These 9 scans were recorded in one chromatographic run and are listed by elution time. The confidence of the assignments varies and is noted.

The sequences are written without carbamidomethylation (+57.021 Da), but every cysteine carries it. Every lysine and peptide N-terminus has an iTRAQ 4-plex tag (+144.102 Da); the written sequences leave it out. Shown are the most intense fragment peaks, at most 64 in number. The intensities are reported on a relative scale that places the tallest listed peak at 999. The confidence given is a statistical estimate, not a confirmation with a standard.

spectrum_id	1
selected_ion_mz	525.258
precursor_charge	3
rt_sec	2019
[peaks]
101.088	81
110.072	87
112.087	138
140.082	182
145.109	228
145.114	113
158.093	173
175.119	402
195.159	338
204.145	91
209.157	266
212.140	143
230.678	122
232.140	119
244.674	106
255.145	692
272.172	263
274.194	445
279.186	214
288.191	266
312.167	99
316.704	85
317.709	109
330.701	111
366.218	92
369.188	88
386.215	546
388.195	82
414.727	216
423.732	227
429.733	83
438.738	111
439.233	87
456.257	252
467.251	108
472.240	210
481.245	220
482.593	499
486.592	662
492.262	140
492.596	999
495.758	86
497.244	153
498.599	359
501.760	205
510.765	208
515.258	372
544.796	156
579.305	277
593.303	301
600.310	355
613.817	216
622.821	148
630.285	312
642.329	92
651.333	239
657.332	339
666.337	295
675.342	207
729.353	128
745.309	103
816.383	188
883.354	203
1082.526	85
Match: SSS[+79.9663]KSEGSPSPR 75%; or SS[+79.9663]SKSEGSPSPR 10%
Measured neutral mass: 1572.752 Da
Fragment ions for the leading candidate: precursor-H3PO4+++ = 492.596 | y2-NH3 = 255.145 | y1 = 175.119 | y6 = 600.310 | y10-H3PO4++ = 579.305 | y2 = 272.172 | y4 = 456.257 | b11-H3PO4++ = 651.333 | intact tag = 145.109 | b8-H3PO4++ = 510.765 | y8 = 816.383 | y1-NH3 = 158.093 | y9++ = 544.796 | y11-H3PO4++ = 622.821 | imm(R-NH3) = 112.087 | y7 = 729.353 | b1 = 232.140 | b6-H3PO4++ = 438.738 | b4-H3PO4++ = 330.701 | b7-H3PO4++ = 467.251 | a1 = 204.145 | y4-NH3 = 439.233 | b3-H3PO4 = 388.195

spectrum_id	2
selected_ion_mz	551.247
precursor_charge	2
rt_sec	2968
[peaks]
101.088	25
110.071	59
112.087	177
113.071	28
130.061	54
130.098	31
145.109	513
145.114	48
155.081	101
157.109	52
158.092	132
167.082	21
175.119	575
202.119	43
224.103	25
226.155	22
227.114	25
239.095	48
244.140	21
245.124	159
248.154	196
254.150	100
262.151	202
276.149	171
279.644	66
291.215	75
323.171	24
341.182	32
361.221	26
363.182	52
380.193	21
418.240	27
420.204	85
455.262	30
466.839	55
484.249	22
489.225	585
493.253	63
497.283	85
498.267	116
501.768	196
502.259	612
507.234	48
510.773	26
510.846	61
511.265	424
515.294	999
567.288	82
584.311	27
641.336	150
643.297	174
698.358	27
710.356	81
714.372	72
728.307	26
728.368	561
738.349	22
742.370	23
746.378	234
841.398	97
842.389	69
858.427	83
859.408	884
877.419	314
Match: MSGS[+79.9663]PGVSR 99%
Organism: Mus musculus
Measured neutral mass: 1100.479 Da
Fragment ions: y5 = 515.294 | precursor-H3PO4++ = 502.259 | b4-H3PO4 = 489.225 | y1 = 175.119 | y8-H3PO4 = 728.368 | intact tag = 145.109 | y2 = 262.151 | a1 = 248.154 | imm(R-NH3) = 112.087 | b6-H3PO4 = 643.297 | b1 = 276.149 | y2-NH3 = 245.124 | y7-H3PO4 = 641.336 | y1-NH3 = 158.092 | y5-NH3 = 498.267 | internal-PG = 155.081 | internal-PGV = 254.150 | b3 = 420.204 | y5-H2O = 497.283 | y1-H2O = 157.109 | b2 = 363.182 | internal-PGVS = 341.182 | y6-H3PO4 = 584.311 | y4 = 418.240 | y3 = 361.221 | b7-H3PO4 = 742.370 | y2-H2O = 244.140

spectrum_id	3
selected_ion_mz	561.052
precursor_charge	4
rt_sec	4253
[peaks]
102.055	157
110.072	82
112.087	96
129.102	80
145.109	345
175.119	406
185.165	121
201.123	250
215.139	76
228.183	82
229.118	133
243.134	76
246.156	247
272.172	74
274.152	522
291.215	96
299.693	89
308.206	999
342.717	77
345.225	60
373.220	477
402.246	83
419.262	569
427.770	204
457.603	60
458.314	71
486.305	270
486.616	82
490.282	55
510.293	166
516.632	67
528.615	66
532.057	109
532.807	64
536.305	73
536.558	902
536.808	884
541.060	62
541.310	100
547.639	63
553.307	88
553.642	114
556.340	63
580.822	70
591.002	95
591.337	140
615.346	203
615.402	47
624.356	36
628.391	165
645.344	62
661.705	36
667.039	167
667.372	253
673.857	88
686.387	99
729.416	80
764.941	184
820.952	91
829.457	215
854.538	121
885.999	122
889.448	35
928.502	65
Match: EVIEASDKEGLS[+79.9663]PAKR 99%
Measured neutral mass: 2240.179 Da
Fragment ions: y4++ = 308.206 | precursor-H3PO4++++ = 536.558 | precursor-H3PO4++++ iso1 = 536.808 | b1 = 274.152 | b2 = 373.220 | y1 = 175.119 | intact tag = 145.109 | b3 = 486.305 | a1 = 246.156 | y13-H3PO4++ = 829.457 | y7-H3PO4++ = 427.770 | b4 = 615.346 | y12-H3PO4++ = 764.941 | y9-H3PO4++ = 628.391 | imm(E) = 102.055 | y14-H3PO4++ = 885.999 | y7-H3PO4 = 854.538 | b5 = 686.387 | imm(R-NH3) = 112.087 | y4-NH3++ = 299.693 | b10++ = 673.857 | internal-KE = 402.246 | y11-H3PO4++ = 729.416 | y5-H3PO4++ = 342.717 | internal-IE-CO = 215.139 | internal-IE = 243.134 | a3 = 458.314 | b8++ = 580.822 | b9++ = 645.344 | a2 = 345.225 | y4 = 615.402

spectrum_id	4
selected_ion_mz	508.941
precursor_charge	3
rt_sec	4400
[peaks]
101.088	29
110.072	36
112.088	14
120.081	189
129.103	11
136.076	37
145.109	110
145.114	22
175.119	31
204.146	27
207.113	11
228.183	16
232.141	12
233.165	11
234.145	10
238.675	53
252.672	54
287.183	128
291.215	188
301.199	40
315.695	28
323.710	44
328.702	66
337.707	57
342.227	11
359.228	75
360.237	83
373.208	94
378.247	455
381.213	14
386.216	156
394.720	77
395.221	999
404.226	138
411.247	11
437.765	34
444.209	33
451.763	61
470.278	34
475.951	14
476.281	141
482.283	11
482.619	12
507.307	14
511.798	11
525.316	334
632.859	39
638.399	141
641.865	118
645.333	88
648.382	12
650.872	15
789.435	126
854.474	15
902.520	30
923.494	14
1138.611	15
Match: SKS[+79.9663]TDIFSK 95%
Organism: Mus musculus
Measured neutral mass: 1523.801 Da
Fragment ions: b5-H3PO4++ = 395.221 | y2 = 378.247 | y3 = 525.316 | imm(F) = 120.081 | y1 = 291.215 | precursor-H3PO4+++ = 476.281 | y4 = 638.399 | b3-H3PO4++ = 287.183 | b5-H3PO4 = 789.435 | intact tag = 145.109 | y2-H2O = 360.237 | b6-H3PO4++ = 451.763 | b4-H3PO4++ = 337.707 | b2++ = 252.672 | b5++ = 444.209 | b6-H3PO4 = 902.520 | a1 = 204.146 | y6 = 854.474 | y7-H3PO4 = 923.494 | y3-H2O = 507.307 | b1 = 232.141

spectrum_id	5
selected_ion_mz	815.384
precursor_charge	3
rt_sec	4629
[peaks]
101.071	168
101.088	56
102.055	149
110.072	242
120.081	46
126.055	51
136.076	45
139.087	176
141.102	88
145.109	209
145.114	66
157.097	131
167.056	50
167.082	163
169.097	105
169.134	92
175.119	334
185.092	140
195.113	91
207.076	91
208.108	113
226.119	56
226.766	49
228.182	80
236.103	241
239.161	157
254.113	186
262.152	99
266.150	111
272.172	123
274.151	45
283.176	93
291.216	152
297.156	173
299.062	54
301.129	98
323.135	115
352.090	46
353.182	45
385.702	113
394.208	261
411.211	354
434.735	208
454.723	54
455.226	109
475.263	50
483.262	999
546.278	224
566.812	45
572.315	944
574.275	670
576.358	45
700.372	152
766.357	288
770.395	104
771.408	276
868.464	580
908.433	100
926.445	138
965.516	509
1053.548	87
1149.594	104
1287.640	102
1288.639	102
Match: EHYPVSS[+79.9663]PSSPSPPAQPGGVSR 35%; or EHYPVSSPSS[+79.9663]PSPPAQPGGVSR 30%; or EHYPVS[+79.9663]SPSSPSPPAQPGGVSR 20%; or EHYPVSSPS[+79.9663]SPSPPAQPGGVSR 5%
Organism: Mus musculus
Measured neutral mass: 2443.130 Da
Fragment ions for the leading candidate: y10++ = 483.262 | y6 = 572.315 | b3 = 574.275 | y9 = 868.464 | y10 = 965.516 | b2 = 411.211 | y1 = 175.119 | y8 = 771.408 | internal-PPAQ = 394.208 | imm(H) = 110.072 | a3 = 546.278 | intact tag = 145.109 | y9++ = 434.735 | internal-PAQ = 297.156 | imm(Q) = 101.071 | internal-PS-H2O = 167.082 | y7 = 700.372 | imm(E) = 102.055 | internal-PS = 185.092 | b7-H3PO4 = 926.445 | internal-GV = 157.097 | b5++ = 385.702 | internal-PPA = 266.150 | internal-PA = 169.097 | b5 = 770.395 | y12 = 1149.594 | y2 = 262.152 | internal-HY = 301.129 | internal-PP = 195.113 | internal-PA-CO = 141.102 | internal-QP = 226.119 | y5 = 475.263 | internal-SS[+79.9663]P = 352.090 | imm(Y) = 136.076 | internal-SPPA = 353.182 | b1 = 274.151

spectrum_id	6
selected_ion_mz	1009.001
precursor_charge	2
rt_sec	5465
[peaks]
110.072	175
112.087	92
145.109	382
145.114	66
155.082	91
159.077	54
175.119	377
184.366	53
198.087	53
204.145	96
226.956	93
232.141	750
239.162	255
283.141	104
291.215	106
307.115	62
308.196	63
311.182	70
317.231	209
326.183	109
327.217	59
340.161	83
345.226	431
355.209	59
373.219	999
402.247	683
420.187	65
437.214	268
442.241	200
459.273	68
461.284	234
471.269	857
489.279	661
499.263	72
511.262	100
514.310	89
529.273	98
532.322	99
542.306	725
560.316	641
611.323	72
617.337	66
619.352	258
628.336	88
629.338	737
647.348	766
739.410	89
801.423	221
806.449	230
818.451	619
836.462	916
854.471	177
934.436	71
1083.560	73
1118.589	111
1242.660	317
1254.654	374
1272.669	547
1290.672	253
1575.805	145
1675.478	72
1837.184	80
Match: SIGSASPGPGQPPLSS[+79.9663]PTR 95%
Organism: Mus musculus
Measured neutral mass: 2015.987 Da
Fragment ions: y3 = 373.219 | y8-H3PO4 = 836.462 | b4-H2O = 471.269 | b6 = 647.348 | b1 = 232.141 | b6-H2O = 629.338 | b5-H2O = 542.306 | b3 = 402.247 | b4 = 489.279 | b5 = 560.316 | y13-H3PO4 = 1272.669 | b2 = 345.226 | intact tag = 145.109 | y1 = 175.119 | internal-PGPGQ = 437.214 | a6 = 619.352 | a4 = 461.284 | b8 = 801.423 | a2 = 317.231 | y4-H3PO4 = 442.241 | y11-H3PO4 = 1118.589 | internal-PGQ = 283.141 | a5 = 532.322 | y5-H3PO4 = 529.273 | a1 = 204.145 | imm(R-NH3) = 112.087 | internal-PG = 155.082 | y7-H3PO4 = 739.410 | internal-GPGQ = 340.161 | b11 = 1083.560 | y8 = 934.436 | internal-PPL = 308.196 | y3-H2O = 355.209 | b2-H2O = 327.217 | internal-SA = 159.077

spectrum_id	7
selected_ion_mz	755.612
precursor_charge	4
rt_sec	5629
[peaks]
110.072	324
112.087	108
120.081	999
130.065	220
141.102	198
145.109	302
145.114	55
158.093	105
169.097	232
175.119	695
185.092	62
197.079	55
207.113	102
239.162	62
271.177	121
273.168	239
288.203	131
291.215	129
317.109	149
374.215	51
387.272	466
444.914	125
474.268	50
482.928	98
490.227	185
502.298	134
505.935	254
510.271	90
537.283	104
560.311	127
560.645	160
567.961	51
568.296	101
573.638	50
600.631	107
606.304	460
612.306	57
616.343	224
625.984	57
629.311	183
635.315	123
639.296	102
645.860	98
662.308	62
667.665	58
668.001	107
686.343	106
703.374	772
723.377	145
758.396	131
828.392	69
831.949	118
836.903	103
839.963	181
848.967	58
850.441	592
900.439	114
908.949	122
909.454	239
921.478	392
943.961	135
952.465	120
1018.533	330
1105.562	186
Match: QTYHKETRNS[+79.9663]WDSPAFSNDVIR 60%; or QTYHKET[+79.9663]RNSWDSPAFSNDVIR 35%
Organism: Mus musculus
Measured neutral mass: 3018.419 Da
Fragment ions for the leading candidate: imm(F) = 120.081 | y6 = 703.374 | y1 = 175.119 | y7 = 850.441 | y3 = 387.272 | y8 = 921.478 | y9 = 1018.533 | imm(H) = 110.072 | intact tag = 145.109 | b1 = 273.168 | b12-H3PO4++ iso1 = 909.454 | internal-PA = 169.097 | y5 = 616.343 | internal-PA-CO = 141.102 | y10 = 1105.562 | internal-SND = 317.109 | y4 = 502.298 | b10-H3PO4++ = 758.396 | y2 = 288.203 | b8+++ = 444.914 | b12-H3PO4++ = 908.949 | y2-NH3 = 271.177 | b13-H3PO4++ = 952.465 | imm(R-NH3) = 112.087 | y6-NH3 = 686.343 | y1-NH3 = 158.093 | b3 = 537.283 | b9+++ = 482.928 | y19+++ = 828.392 | internal-SP = 185.092 | y20++++ = 662.308 | b2 = 374.215

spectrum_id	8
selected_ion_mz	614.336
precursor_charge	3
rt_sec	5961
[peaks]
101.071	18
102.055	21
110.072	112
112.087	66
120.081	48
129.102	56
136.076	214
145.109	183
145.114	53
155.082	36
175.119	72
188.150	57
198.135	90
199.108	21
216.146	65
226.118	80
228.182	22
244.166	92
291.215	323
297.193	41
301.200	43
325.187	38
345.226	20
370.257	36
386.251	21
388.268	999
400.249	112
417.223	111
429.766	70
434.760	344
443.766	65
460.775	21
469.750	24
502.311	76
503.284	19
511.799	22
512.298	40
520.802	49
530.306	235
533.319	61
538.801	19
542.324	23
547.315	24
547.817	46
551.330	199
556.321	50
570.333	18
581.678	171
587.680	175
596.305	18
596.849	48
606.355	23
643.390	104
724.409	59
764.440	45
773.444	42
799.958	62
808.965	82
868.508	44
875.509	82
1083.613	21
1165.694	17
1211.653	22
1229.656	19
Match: ASNLLRS[+79.9663]PGAVYPK 99%
Organism: Mus musculus
Measured neutral mass: 1839.986 Da
Fragment ions: y2 = 388.268 | b7-H3PO4++ = 434.760 | y1 = 291.215 | b4 = 530.306 | imm(Y) = 136.076 | y3 = 551.330 | intact tag = 145.109 | precursor-H3PO4+++ = 581.678 | b6++ = 400.249 | b3 = 417.223 | b5 = 643.390 | y7 = 875.509 | internal-PGA = 226.118 | a4 = 502.311 | imm(R-NH3) = 112.087 | b1 = 216.146 | y3-H2O = 533.319 | a1 = 188.150 | b11-H3PO4++ = 596.849 | y13-H3PO4++ = 764.440 | b7-H3PO4 = 868.508 | b4-H2O = 512.298 | internal-PGAV = 325.187 | y2-H2O = 370.257 | internal-PG = 155.082 | b10-H3PO4++ = 547.315 | b9-H3PO4++ = 511.799 | b10++ = 596.305

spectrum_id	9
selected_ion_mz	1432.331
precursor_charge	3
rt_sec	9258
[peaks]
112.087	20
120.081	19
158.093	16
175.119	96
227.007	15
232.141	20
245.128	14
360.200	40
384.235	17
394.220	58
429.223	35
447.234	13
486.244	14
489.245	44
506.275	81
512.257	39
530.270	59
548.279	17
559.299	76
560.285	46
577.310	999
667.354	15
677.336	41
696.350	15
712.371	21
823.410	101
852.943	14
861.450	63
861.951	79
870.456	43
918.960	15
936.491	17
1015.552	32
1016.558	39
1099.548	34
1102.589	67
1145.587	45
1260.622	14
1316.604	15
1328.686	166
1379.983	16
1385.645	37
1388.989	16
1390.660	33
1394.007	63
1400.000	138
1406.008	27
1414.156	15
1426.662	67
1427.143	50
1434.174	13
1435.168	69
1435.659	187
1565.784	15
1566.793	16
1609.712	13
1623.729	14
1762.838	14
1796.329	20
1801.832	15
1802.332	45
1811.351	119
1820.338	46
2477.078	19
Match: SQSTFQLYSEAEREASWSEDRPGT[+79.9663]PESPLLDAPFSR 95%
Organism: Mus musculus
Measured neutral mass: 4293.971 Da
Fragment ions: y5 = 577.310 | b24-H3PO4++ iso1 = 1435.659 | y12 = 1328.686 | b6 = 823.410 | y1 = 175.119 | y4 = 506.275 | y16-H3PO4++ iso1 = 861.951 | y5-H2O = 559.299 | b24-H3PO4++ = 1435.168 | precursor-NH3+++ = 1426.662 | y10 = 1102.589 | y16-H3PO4++ = 861.450 | b4-H2O = 530.270 | y5-NH3 = 560.285 | b30++ = 1802.332 | y4-NH3 = 489.245 | b5-H2O = 677.336 | b2 = 360.200 | y9 iso1 = 1016.558 | b3-H2O = 429.223 | b8 = 1099.548 | y24++ = 1390.660 | y9 = 1015.552 | b1 = 232.141 | imm(R-NH3) = 112.087 | imm(F) = 120.081 | y22-H2O = 2477.078 | b4 = 548.279 | b7 = 936.491 | y15-H3PO4 iso1 = 1566.793 | y1-NH3 = 158.093 | y15-H3PO4 = 1565.784 | b21++ = 1316.604 | y17-H3PO4++ = 918.960 | y2-NH3 = 245.128 | b3 = 447.234

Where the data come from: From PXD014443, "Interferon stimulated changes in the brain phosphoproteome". The sample under study is from Mus musculus. The sample: material: primary astrocytes; extract: singly phosphorylated peptides; fraction: 2. Digested with trypsin. Instrument for these spectra: Q Exactive.